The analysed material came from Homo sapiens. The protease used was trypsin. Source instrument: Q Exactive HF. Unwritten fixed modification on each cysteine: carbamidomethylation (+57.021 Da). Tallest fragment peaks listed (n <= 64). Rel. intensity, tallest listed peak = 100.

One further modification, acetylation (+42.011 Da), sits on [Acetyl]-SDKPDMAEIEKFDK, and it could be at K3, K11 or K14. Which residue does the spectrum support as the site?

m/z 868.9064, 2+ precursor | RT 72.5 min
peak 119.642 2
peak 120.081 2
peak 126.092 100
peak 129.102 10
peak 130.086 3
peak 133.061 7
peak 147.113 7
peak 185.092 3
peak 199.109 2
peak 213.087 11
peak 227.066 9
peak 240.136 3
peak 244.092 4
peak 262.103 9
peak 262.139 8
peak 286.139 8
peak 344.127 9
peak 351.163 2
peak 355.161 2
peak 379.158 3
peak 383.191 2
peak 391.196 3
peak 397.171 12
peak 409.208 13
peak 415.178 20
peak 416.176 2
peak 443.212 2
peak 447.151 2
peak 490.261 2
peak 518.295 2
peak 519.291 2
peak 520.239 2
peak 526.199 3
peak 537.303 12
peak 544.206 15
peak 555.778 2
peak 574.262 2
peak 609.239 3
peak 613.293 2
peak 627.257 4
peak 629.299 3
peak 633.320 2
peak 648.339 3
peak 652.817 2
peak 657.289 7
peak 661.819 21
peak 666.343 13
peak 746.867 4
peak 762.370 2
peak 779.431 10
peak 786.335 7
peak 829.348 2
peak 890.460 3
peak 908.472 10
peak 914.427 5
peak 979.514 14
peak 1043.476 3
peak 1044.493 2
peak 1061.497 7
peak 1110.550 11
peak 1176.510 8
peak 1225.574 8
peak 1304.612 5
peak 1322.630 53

The peptide is [Acetyl]-SDK[Acetyl]PDMAEIEKFDK, with the modification on K3. b3 at 415.178, y11++ at 661.819 and y11 at 1322.630 can be explained by K3 but not by K11. The modification must be on K3, not on K14, to fit b3 at 415.178, y11++ at 661.819 and y11 at 1322.630.

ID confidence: 99%
Peak annotations:
  120.081 immonium F
  126.092 immonium K(ac)-NH3
  129.102 y1-H2O
  130.086 y1-NH3
  147.113 y1
  185.092 internal PD-CO
  213.087 internal PD
  227.066 b2-H2O
  262.139 y2
  286.139 internal DK[Acetyl]
  344.127 internal PDM
  383.191 internal DK[Acetyl]P
  391.196 y3-H2O
  397.171 b3-H2O
  409.208 y3
  415.178 b3
  443.212 internal AEIE
  447.151 internal DMAE
  490.261 y8++
  518.295 internal IEKF
  519.291 y4-H2O
  520.239 internal EKFD
  537.303 y4
  544.206 internal PDMAE
  555.778 y9++
  613.293 y10++
  627.257 b5
  648.339 y5-H2O
  652.817 y11-H2O++
  657.289 internal PDMAEI
  661.819 y11++
  666.343 y5
  746.867 y12++
  779.431 y6
  829.348 b7
  890.460 y7-H2O
  908.472 y7
  979.514 y8
  1110.550 y9
  1225.574 y10
  1304.612 y11-H2O
  1322.630 y11